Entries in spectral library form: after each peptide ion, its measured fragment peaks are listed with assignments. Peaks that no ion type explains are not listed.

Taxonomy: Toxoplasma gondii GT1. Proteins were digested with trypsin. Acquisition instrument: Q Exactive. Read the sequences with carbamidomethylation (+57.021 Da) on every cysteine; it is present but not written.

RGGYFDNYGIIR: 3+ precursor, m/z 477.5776
120.081 Th / 83 = Imm-F
136.076 Th / 93 = Imm-Y
175.119 Th / 42 = y(1)
271.177 Th / 10 = y(2)-NH3
288.203 Th / 32 = y(2)
401.287 Th / 19 = y(3)
406.220 Th / 26 = a(4)
434.215 Th / 58 = b(4)
458.309 Th / 100 = y(4)
553.289 Th / 15 = a(5)
581.282 Th / 23 = b(5)
621.372 Th / 22 = y(5)
696.309 Th / 53 = b(6)
718.387 Th / 12 = y(6)-NH3
735.413 Th / 10 = y(6)
793.332 Th / 7 = b(7)-NH3
810.353 Th / 44 = b(7)
833.415 Th / 18 = y(7)-NH3
1013.416 Th / 9 = b(9)-NH3
Conf.: 0.99

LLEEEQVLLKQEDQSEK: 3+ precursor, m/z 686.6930
147.113 Th / 11 = y(1)
199.181 Th / 100 = a(2)
227.176 Th / 30 = b(2)
243.133 Th / 11 = internal LE
258.144 Th / 19 = y(2)-H2O
474.220 Th / 12 = y(4)-NH3
491.247 Th / 18 = y(4)
606.272 Th / 12 = y(5)
714.373 Th / 13 = y(12)-NH3²⁺
735.313 Th / 14 = y(6)
787.412 Th / 19 = y(13)²⁺
846.353 Th / 13 = y(7)-NH3
851.925 Th / 23 = y(14)²⁺
863.372 Th / 28 = y(7)
907.451 Th / 20 = y(15)-H2O²⁺
907.940 Th / 20 = y(15)-NH3²⁺
916.450 Th / 69 = y(15)²⁺
972.986 Th / 18 = y(16)²⁺
991.464 Th / 38 = y(8)
1104.553 Th / 34 = y(9)
1217.638 Th / 40 = y(10)
1316.695 Th / 12 = y(11)
Conf.: 0.99